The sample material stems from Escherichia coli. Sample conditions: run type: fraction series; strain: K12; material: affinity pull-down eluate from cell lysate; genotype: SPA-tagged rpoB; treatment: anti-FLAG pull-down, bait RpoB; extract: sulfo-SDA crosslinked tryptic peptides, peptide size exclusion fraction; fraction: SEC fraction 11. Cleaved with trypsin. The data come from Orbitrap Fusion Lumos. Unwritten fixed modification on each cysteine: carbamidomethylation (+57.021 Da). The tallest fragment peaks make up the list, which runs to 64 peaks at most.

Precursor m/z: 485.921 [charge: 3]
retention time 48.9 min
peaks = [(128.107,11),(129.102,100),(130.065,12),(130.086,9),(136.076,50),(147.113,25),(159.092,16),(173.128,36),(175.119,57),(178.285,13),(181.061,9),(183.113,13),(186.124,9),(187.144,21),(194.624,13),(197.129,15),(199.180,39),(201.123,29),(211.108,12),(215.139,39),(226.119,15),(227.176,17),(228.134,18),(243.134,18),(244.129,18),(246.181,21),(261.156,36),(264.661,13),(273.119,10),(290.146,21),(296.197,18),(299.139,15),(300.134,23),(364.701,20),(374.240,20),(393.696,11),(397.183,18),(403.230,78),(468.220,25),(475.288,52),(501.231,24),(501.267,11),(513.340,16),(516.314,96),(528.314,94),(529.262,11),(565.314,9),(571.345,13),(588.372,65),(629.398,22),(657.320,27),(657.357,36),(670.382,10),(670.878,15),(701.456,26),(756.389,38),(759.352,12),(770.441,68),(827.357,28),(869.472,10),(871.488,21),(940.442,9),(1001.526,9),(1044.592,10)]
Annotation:
m/z 175.119: y1 +R
m/z 290.146: y2 +D
m/z 403.230: y3 +I
m/z 516.314: y4 +L
m/z 629.398: y5 +I
m/z 1001.526: y9
m/z 501.267: y9++
m/z 565.314: y10++ +K
m/z 827.357: b7
m/z 940.442: b8 +I
m/z 273.119: y2-NH3
m/z 869.472: y8-NH3
m/z 299.139: a2
m/z 136.076: Y immonium
Interpretation: YYKDGAEILIDR
Match confidence: firm
Backbone bonds with an ion: 7 of 11; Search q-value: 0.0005; Protein: DNA-cytosine methyltransferase (dcm, P0AEE0); Protein positions: 367-378; Neutral mass: 1454.741 Da; Order taken from the database: D4-E7